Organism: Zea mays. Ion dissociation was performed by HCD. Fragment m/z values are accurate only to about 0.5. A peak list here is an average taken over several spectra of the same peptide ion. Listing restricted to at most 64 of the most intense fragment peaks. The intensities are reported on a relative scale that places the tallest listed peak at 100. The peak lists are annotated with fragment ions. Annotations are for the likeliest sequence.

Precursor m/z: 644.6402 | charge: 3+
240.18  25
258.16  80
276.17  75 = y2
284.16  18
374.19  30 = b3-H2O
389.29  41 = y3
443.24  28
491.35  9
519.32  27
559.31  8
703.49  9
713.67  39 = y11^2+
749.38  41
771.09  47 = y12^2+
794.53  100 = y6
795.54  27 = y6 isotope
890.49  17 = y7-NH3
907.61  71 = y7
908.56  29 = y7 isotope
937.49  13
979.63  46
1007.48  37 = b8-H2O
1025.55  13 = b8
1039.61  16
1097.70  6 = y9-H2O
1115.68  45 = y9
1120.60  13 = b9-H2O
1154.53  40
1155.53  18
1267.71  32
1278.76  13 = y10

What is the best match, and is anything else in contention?
1. EFDDFYHAIYELIEK, probability 0.99

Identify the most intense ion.
For m/z 794.53, the assignment is y6: the last 6 residues (YELIEK), charge 1+.

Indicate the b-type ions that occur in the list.
b8.